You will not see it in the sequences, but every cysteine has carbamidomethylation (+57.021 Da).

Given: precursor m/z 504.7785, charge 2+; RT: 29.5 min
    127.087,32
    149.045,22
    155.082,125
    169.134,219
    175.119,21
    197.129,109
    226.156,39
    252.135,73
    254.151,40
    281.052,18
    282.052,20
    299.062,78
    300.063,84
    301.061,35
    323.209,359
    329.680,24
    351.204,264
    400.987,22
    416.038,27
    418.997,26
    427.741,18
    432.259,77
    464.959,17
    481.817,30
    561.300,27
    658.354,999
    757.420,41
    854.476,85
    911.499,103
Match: PGPVPEGSIR - 99%
Elemental formula: C44H73N13O14
Calculated monoisotopic mass: 1007.5400 Da
Observed mass: 1007.542 Da
Order not shown by the fragments: G7-I9
Identified fragments: y1 = 175.119, y4 = 432.259, y5 = 561.300, y6 = 658.354, y6 2+ = 329.680, y7 = 757.420, y8 = 854.476, y8 2+ = 427.741, y9 = 911.499, b2 = 155.082, b3 = 252.135, b4 = 351.204, a2 = 127.087, a4 = 323.209, internal PV-CO = 169.134, internal PV = 197.129, internal GPV = 254.151

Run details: Sample from Homo sapiens. Fragmented using HCD.